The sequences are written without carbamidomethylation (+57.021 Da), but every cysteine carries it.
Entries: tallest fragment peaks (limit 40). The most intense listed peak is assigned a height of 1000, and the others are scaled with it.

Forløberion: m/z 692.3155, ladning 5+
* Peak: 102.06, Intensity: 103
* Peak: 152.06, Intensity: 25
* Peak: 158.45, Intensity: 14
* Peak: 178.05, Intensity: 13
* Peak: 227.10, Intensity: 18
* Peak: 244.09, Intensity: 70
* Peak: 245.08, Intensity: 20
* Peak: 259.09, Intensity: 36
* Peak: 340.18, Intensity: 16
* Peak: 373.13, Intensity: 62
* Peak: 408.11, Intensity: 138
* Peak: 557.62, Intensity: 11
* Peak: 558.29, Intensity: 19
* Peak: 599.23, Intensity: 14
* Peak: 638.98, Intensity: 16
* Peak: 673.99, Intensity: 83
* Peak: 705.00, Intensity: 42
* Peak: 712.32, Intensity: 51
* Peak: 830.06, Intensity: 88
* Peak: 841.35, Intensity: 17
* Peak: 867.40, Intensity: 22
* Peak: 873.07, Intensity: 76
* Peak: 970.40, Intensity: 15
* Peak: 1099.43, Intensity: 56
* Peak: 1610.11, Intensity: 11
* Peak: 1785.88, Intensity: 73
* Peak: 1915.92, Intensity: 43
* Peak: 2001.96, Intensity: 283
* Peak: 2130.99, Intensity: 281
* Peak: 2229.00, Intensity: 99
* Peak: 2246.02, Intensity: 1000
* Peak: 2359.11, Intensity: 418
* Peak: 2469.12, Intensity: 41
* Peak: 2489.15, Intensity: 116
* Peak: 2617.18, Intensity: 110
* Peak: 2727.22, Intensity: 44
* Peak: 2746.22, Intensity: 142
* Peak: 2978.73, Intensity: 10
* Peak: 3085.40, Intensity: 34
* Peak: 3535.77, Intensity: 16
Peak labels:
102.06,immonium E
227.10,internal EP
244.09,b2
245.08,internal DE
259.09,internal EE
340.18,internal PEI
373.13,b3
557.62,y13^3+
599.23,b5
638.98,y15^3+
712.32,b6
830.06,y20^3+
841.35,b7
873.07,y21^3+
970.40,b8
1099.43,b9
1785.88,y14
2001.96,y16
2130.99,y17
2229.00,y18-NH3
2246.02,y18
2359.11,y19
2617.18,y21
2746.22,y22
3085.40,y25
Sequence: NEEPEIEEEIDESEDETVDEERVERRPR - fairly high
Molecular formula: C139H221N41O62
Calculated monoisotopic mass: 3456.5401 Da
Mass error: +0.3 ppm
Protein's organism: Escherichia coli
Observed mass: 3456.541 Da
Stretches of unproven order: N1-E2, P4-E5, E16-R28

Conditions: The sample is from Escherichia coli. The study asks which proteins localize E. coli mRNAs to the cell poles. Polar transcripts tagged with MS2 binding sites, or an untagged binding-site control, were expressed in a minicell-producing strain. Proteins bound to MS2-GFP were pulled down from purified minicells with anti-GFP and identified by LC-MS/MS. Sample conditions: strain: chi1488 (minicell-producing); material: minicells (cell poles); extract: anti-GFP pull-down of MS2-GFP-bound RNA, on-bead tryptic digest. Digestion protease: trypsin. The mass spectrometer was Q Exactive Plus. Charge deconvolution was applied to those fragments whose charge was readable.